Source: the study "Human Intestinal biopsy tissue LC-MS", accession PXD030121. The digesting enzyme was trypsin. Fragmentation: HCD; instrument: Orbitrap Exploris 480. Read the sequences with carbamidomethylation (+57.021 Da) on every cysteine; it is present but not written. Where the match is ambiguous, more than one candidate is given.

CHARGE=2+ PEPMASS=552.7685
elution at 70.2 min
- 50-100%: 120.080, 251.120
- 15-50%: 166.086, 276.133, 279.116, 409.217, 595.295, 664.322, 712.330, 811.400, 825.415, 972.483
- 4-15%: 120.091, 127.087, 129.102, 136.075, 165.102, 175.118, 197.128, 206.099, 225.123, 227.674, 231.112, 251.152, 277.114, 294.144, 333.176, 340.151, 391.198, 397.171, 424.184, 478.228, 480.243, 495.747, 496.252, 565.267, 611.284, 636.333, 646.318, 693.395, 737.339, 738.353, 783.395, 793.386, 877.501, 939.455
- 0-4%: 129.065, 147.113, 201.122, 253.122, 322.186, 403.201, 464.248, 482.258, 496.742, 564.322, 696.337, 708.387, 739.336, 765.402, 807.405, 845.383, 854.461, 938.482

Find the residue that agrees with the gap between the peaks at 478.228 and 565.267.
Subtraction gives 87.039, which matches the residue mass of serine (S) (87.032).

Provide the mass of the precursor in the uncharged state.
Computed: 1103.522 Da. Method: (m/z − 1.00728) × 2.

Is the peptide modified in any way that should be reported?
The answer is no.

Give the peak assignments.
166.086: y1 +F
294.144: y2 +Q
391.198: b3 +KDF
478.228: b4 +S
565.267: b5 +S
664.322: b6 +V
811.400: b7 +F
939.455: b8 +Q
276.133: y2-H2O
277.114: y2-NH3
424.184: y3-NH3
696.337: y6-H2O
646.318: b6-H2O
793.386: b7-H2O
636.333: a6
120.080: imm. F

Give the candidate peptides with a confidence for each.
1. KDFSSVFQF, 99%

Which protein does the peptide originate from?
3-hydroxyisobutyrate dehydrogenase, mitochondrial (HIBADH, P31937), residues 321 to 329.

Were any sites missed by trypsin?
The peptide has 1, after K1.

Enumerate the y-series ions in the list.
y1 and y2.

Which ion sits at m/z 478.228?
m/z 478.228 represents b4, namely the first 4 residues (KDFS), charge 1+.